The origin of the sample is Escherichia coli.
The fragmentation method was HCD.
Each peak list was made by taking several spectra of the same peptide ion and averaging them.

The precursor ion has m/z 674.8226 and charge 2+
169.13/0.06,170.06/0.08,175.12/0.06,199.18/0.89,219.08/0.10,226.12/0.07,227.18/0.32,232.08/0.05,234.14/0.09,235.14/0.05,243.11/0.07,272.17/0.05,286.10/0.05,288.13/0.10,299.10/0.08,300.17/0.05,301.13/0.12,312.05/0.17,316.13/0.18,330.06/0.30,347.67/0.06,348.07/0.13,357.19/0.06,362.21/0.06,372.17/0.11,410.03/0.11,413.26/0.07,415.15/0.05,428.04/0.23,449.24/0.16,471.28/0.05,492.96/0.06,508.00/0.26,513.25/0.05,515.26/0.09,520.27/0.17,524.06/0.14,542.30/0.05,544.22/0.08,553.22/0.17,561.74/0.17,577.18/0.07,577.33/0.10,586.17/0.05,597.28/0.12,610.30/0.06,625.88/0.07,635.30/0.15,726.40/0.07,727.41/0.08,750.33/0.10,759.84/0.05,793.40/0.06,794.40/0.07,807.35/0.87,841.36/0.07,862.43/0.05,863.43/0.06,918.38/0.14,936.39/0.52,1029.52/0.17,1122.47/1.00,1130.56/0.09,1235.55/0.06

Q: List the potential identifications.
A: IIWEGDDASQSK
Conf.: almost certain
Competing matches: -

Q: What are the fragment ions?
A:
| m/z | ion |
|---|---|
| 234.14 | y2 |
| 362.21 | y3 |
| 449.24 | y4 |
| 520.27 | y5 |
| 635.30 | y6 |
| 750.33 | y7 |
| 807.35 | y8 |
| 936.39 | y9 |
| 1122.47 | y10 |
| 561.74 | y10(2+) |
| 1235.55 | y11 |
| 227.18 | b2 |
| 413.26 | b3 |
| 542.30 | b4 |
| 918.38 | y9-18 |
| 553.22 | y10-17(2+) |
| 199.18 | a2 |
| 272.17 | internal IW-28 |
| 288.13 | internal WE-28 |
| 300.17 | internal IW |
| 316.13 | internal WE |

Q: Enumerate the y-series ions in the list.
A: y2, y3, y4, y5, y6, y7, y8, y9, y10 and y11.

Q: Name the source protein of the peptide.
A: Acetyl-coenzyme A synthetase (acs, P27550), residues 95 to 106.

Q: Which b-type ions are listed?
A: b2, b3 and b4.

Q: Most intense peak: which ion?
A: The signal at m/z 1122.47 is annotated y10: the last 10 residues (WEGDDASQSK), charge 1+.